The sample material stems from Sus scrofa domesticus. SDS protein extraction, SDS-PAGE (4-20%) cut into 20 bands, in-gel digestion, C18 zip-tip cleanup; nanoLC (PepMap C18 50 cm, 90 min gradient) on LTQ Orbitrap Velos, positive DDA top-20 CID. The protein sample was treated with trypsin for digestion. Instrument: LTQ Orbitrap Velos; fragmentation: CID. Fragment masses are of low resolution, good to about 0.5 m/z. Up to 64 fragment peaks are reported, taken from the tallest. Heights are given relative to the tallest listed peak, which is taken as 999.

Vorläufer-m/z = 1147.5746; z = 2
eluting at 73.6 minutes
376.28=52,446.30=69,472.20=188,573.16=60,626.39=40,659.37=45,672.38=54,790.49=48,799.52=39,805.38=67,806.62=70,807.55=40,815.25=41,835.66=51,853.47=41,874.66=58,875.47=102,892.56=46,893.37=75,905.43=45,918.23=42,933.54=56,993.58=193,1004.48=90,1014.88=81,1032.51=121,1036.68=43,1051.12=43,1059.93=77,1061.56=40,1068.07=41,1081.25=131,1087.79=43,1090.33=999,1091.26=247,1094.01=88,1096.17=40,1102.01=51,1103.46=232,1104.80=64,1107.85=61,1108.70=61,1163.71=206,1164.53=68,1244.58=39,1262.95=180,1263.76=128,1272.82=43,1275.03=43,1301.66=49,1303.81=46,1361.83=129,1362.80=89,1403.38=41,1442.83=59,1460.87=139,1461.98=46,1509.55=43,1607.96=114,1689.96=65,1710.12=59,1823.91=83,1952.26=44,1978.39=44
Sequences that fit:
1. DRAENTFVVVGITSWGVGC[+57.0215]AR: very high, 99%
Calculated mass: 2293.1273 Da; Share of listed intensity explained: 52%; Cleavages seen: 10 of 20; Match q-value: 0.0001; Precursor neutral mass: 2293.135 Da
Fragment annotation:
- y(4)-NH3, 446.30
- b(4), 472.20
- a(6), 659.37
- y(7), 805.38
- a(7), 806.62
- y(8)-NH3, 875.47
- y(8), 892.56
- b(8), 933.54
- y(9), 993.58
- a(9), 1004.48
- b(9), 1032.51
- y(20)-H2O++, 1081.25
- y(20)++, 1090.33
- y(11), 1163.71
- y(11) M+1, 1164.53
- b(12), 1301.66
- y(13), 1361.83
- y(13) M+1, 1362.80
- y(14)-H2O, 1442.83
- y(14), 1460.87
- y(15), 1607.96